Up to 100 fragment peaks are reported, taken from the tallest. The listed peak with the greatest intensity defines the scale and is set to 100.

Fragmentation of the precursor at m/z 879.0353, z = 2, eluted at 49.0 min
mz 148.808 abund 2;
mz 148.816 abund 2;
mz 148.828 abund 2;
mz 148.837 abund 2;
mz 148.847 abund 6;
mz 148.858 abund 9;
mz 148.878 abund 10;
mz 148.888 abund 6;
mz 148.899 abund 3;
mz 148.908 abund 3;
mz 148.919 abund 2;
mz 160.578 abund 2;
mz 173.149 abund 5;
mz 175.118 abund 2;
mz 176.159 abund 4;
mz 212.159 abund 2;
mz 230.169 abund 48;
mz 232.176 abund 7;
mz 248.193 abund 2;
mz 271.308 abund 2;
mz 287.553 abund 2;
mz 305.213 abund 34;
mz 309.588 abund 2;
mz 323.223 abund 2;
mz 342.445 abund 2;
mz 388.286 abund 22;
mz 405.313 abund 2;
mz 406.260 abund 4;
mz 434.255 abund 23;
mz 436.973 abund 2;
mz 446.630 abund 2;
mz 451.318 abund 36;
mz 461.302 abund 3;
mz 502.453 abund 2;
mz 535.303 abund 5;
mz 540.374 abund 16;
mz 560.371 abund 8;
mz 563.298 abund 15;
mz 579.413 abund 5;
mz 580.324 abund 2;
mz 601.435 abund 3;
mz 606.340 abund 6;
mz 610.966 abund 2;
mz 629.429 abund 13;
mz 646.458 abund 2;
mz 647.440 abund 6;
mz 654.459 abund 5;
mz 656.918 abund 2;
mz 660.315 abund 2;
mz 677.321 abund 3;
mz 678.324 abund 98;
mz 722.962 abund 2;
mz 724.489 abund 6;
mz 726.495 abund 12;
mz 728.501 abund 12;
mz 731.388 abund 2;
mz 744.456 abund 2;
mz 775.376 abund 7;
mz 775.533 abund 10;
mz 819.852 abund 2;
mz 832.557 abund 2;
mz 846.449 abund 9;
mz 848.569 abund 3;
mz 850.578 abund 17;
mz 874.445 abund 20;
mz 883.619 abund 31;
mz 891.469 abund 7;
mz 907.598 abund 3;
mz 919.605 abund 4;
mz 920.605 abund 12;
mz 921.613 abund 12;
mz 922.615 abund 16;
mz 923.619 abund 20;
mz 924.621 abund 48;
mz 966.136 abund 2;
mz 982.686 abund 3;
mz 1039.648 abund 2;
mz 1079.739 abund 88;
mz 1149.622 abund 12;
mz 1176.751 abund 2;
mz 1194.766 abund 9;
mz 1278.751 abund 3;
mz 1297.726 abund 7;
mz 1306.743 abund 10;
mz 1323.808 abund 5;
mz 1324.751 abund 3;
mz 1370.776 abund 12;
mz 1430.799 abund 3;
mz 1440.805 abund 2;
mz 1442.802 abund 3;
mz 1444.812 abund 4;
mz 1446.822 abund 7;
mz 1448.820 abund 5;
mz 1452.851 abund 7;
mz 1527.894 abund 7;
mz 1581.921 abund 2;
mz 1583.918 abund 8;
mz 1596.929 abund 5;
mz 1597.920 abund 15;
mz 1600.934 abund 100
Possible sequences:
#1 [TMTpro]-EEDPVK[TMTpro]K[TMTpro] (99%)
Mods: a TMTpro tag on the N-terminus, a TMTpro tag on K6 and a TMTpro tag on K7 | Molecular formula: C60[13C]21H136N12[15N]6O23 | Cleavages seen: 6 of 6 | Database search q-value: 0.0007 | Protein match: Heterogeneous nuclear ribonucleoprotein A/B (Hnrnpab, Q99020) | Residues the ladder does not order: none
Assignments:
y1: 451.318
y2: 883.619
y3: 982.686
y4: 1079.739
y4 2+: 540.374
y5: 1194.766
y6: 1323.808
b1: 434.255
b2: 563.298
b3: 678.324
b4: 775.376
b5: 874.445
b6: 1306.743
y5-H2O: 1176.751
b3-H2O: 660.315
a1: 406.260
a2: 535.303
a5: 846.449
a6: 1278.751
internal-PVK[TMTpro]: 629.429
internal-DPVK[TMTpro]: 744.456
whole tag: 305.213

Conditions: Origin (species): Mus musculus. Sample details: material: chondrocytes; extract: total protein (unenriched); fraction: 11. The peptides come from proteins digested with trypsin. The measurements were made on Orbitrap Fusion Lumos.